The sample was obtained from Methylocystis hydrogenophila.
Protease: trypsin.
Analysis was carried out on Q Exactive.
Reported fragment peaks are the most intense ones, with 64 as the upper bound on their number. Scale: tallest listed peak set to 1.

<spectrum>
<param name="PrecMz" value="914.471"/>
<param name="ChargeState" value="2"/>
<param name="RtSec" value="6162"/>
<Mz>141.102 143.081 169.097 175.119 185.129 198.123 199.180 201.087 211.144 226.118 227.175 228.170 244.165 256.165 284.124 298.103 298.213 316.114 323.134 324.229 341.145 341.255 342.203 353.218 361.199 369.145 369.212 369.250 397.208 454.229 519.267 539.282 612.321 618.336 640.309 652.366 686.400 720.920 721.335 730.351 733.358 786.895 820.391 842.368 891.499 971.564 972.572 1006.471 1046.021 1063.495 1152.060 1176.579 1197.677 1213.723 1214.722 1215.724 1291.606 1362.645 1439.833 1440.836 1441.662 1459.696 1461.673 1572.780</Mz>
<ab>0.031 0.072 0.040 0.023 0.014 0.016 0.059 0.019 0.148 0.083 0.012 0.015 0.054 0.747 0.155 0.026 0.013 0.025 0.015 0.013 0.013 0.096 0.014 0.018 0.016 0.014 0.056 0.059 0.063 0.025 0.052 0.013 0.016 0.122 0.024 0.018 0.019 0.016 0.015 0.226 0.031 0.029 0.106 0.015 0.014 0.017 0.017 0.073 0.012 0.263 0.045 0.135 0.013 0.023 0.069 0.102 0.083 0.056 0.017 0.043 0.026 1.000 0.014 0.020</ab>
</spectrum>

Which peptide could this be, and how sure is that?
AALIPADIGWSDVGTWR
P(correct): 0.99
Other possibilities: none in contention

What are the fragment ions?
{"y13": 1459.696, "b3": 256.165, "y9": 1063.495, "y13²⁺": 730.351, "PAD internal": 284.124, "IP internal": 211.144, "y10": 1176.579, "y5": 618.336, "y7": 820.391, "a4": 341.255, "y11": 1291.606, "y8": 1006.471, "b2": 143.081, "IPAD internal": 397.208, "b4": 369.250, "LI-CO internal": 199.180, "y12": 1362.645, "y4": 519.267, "PA internal": 169.097, "y6": 733.358, "PA-CO internal": 141.102, "y14²⁺": 786.895, "PADIG internal": 454.229, "PADIGW internal": 640.309, "y1": 175.119, "y14": 1572.780, "b7": 652.366, "y2": 361.199, "a3": 228.170, "AL internal": 185.129, "LIP internal": 324.229, "ALI internal": 298.213, "LI internal": 227.175}

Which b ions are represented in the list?
b2, b3, b4 and b7.

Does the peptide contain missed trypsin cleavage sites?
None.

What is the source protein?
mannose-1-phosphate guanylyltransferase (manC, A0A9W6GQL5, Methylocystis echinoides), residues 260 to 276 (shared; other genes: 2).